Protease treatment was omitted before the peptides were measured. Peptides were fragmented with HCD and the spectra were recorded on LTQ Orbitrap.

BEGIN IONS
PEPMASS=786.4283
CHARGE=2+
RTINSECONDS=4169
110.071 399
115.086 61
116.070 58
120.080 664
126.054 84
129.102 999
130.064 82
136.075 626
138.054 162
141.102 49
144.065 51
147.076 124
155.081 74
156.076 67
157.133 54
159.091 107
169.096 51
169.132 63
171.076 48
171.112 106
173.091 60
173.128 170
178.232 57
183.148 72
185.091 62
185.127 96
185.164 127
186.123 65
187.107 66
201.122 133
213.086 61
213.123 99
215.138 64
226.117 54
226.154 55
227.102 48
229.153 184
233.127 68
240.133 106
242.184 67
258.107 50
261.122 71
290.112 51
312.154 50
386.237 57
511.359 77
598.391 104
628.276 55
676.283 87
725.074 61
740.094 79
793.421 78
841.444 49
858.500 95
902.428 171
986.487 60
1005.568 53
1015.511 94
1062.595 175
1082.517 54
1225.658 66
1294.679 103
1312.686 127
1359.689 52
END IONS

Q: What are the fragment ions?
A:
147.076,y2 +AG
1359.689,y13
511.359,b5
598.391,b6 +S
858.500,b8 +PY
1005.568,b9 +F
1062.595,b10 +G
1225.658,b11 +Y
1312.686,b12 +S
1294.679,b12-H2O
185.164,a2
386.237,int. KGIS
628.276,int. PYFGY
120.080,imm F
136.075,imm Y

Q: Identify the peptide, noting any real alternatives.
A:
1. VLKGISPYFGYSIAG 99%

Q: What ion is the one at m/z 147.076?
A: Assignment for m/z 147.076: y2, i.e. the last 2 residues (AG), charge 1+.

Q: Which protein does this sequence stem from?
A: Integrin alpha-6 (ITGA6, P23229), residues 463 to 477.

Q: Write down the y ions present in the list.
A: y2 and y13.